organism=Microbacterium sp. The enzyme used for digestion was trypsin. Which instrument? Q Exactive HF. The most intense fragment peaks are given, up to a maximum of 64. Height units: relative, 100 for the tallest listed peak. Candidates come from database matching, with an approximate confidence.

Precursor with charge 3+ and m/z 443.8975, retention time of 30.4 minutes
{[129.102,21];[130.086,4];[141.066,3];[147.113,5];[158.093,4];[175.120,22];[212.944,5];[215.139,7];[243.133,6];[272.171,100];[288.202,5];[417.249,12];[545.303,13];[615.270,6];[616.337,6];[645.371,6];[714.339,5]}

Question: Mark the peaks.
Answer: 175.120 (y1 +R), 288.202 (y2 +L), 417.249 (y3 +E), 545.303 (y4 +Q), 616.337 (y5 +A), 615.270 (b6), 714.339 (b7 +V), 158.093 (a2)

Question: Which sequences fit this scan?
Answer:
1. ANAKDDVAQELR 0.99

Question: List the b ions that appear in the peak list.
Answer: b6 and b7.

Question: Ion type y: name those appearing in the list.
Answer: y1, y2, y3, y4 and y5.

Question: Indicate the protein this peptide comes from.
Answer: Mechanosensitive ion channel (F6W70_07940, A0AAD4A017, Microbacterium maritypicum), residues 277 to 288; it is shared, with other genes numbering 2.

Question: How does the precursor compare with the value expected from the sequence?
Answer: The m/z should be 443.8968 in theory, so the error is +1.7 ppm.